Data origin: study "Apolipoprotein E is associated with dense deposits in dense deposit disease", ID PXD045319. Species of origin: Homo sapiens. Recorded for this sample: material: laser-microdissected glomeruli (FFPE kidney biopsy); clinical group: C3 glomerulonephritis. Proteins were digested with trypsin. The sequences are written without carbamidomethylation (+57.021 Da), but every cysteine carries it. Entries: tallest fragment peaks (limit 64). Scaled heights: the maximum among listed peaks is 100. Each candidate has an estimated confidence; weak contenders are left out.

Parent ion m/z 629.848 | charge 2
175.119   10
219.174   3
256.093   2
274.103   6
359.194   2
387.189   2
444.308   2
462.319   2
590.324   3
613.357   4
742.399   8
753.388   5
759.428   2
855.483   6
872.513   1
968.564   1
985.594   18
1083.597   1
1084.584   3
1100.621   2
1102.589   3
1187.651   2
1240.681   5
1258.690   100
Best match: ASDLLEWIRR
Confidence in the match: firm
Molecular formula: C56H91N17O16; Bonds covered: 7 of 9; Measured neutral mass: 1257.681 Da
Peak labels: 175.119 y1; 256.093 b3-H2O; 274.103 b3; 359.194 a4; 387.189 b4; 444.308 y3; 613.357 y4-NH3; 742.399 y5-NH3; 759.428 y5; 855.483 y6-NH3; 872.513 y6; 968.564 y7-NH3; 985.594 y7; 1083.597 y8-NH3; 1084.584 b9; 1100.621 y8; 1187.651 y9; 1258.690 prec